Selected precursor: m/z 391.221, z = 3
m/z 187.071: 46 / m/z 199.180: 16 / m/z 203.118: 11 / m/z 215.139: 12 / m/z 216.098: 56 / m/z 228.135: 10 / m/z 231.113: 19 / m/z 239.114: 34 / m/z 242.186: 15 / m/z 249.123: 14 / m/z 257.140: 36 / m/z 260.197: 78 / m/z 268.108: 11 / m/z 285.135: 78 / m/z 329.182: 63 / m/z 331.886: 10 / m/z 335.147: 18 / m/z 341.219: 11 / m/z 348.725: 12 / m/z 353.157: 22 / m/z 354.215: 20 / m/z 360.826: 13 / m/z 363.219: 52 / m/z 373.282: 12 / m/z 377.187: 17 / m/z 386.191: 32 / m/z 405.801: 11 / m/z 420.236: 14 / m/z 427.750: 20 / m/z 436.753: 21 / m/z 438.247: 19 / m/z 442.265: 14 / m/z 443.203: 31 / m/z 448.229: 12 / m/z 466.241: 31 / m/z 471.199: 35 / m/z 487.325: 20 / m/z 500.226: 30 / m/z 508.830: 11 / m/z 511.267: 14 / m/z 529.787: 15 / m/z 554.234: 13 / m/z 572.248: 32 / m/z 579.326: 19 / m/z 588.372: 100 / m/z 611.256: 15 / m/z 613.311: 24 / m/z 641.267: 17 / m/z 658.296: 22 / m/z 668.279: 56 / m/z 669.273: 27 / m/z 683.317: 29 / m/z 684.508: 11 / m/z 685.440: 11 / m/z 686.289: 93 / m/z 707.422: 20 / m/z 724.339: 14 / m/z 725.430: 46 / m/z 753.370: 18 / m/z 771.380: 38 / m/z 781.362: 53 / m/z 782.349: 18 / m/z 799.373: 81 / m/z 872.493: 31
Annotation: 260.197 y2 +LK; 373.282 y3 +L; 487.325 y4 +N; 588.372 y5 +T; 725.430 y6 +H; 363.219 y6^2+; 872.493 y7 +F; 436.753 y7^2+; 529.787 y9^2+ +GE; 799.373 b7; 242.186 y2-H2O; 707.422 y6-H2O; 354.215 y6-H2O^2+; 427.750 y7-H2O^2+; 781.362 b7-H2O; 782.349 b7-NH3; 771.380 a7; 329.182 internal TNL; 335.147 internal HTN-H2O; 341.219 internal NLL; 353.157 internal HTN; 442.265 internal TNLL; 466.241 internal HTNL; 471.199 internal GEFH; 500.226 internal FHTN
ID: LGEFHTNLLK
Confidence: high, 99%
Close rivals: none
Modified residues: none
Molecular formula: C54H86N14O15
Share of listed intensity explained: 48%
Backbone bonds with an ion: 7 of 9
From protein: Oxidoreductase, Gfo/Idh/MocA family (CT0991, Q8KDQ4)
Organism: Chlorobaculum tepidum
Measured neutral mass: 1170.641 Da

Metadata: Species: Chlorobaculum tepidum TLS. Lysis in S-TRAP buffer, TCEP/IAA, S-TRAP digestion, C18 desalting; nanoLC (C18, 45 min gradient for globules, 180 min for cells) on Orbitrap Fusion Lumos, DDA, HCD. The sample: material: whole cell lysate; time: 40 hours post incubation. Protease for the digest: trypsin. Fragmentation method: HCD.